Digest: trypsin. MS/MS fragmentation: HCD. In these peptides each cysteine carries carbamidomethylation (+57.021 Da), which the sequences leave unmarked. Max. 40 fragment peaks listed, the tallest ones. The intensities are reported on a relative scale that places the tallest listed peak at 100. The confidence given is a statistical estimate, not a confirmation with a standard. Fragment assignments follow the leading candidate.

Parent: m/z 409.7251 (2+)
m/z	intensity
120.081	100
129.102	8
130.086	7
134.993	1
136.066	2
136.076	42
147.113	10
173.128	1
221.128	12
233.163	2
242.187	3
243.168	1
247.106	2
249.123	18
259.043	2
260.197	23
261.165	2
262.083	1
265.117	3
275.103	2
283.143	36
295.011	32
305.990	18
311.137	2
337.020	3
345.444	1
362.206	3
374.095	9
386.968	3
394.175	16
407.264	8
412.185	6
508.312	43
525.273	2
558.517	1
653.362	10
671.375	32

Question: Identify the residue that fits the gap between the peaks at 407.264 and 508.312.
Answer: Taking the difference yields 101.048, in agreement with threonine (T), residue mass 101.048.

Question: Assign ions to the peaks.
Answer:
- y1 +K, 147.113
- y2 +L, 260.197
- y3 +F, 407.264
- y4 +T, 508.312
- y5 +Y, 671.375
- b2 +FY, 311.137
- b3 +T, 412.185
- y1-H2O, 129.102
- y1-NH3, 130.086
- y2-H2O, 242.187
- y2-NH3, 243.168
- y5-H2O, 653.362
- b3-H2O, 394.175
- a2, 283.143
- internal TF-CO, 221.128
- internal YT-H2O, 247.106
- internal TF, 249.123
- internal YT, 265.117
- internal TFL, 362.206
- internal YTFL, 525.273
- F immonium, 120.081
- Y immonium, 136.076

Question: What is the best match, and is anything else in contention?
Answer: FYTFLK
Match confidence: very high, 99%
Close rivals: nothing close

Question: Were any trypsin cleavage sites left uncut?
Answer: The peptide contains none.